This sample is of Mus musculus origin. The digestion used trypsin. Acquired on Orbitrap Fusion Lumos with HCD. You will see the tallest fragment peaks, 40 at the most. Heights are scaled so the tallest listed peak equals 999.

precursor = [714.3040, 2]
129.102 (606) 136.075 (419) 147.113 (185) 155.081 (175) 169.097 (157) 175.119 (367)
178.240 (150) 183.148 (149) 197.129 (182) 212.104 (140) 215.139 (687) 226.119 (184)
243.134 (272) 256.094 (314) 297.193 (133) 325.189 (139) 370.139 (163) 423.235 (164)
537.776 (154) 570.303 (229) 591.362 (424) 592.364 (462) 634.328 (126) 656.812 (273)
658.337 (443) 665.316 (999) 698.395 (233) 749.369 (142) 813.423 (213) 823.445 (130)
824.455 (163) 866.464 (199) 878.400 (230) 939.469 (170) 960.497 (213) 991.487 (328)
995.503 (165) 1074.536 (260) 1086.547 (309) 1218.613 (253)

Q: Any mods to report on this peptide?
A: Reportable modification: yes; phosphorylation on S1.

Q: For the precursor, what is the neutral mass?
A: Taking the proton mass 1.00728 off the m/z and then multiplying by 2 gives 1426.593 Da.

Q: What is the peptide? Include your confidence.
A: S(+79.97)GENFDKFFTR
Assignment confidence: 99%
Lower-ranked matches: none found

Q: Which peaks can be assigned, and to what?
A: 175.119 [y1], 256.094 [b3-H3PO4], 370.139 [b4-H3PO4], 423.235 [y3], 537.776 [y8²⁺], 570.303 [y4], 665.316 [p-H3PO4²⁺], 698.395 [y5], 813.423 [y6], 960.497 [y7], 1074.536 [y8]
Probably co-isolated: IPGGIIEDSC(+57.02)VLR (2+), giving 325.189 [b4], 878.400 [y7], 991.487 [y8], 1218.613 [y11]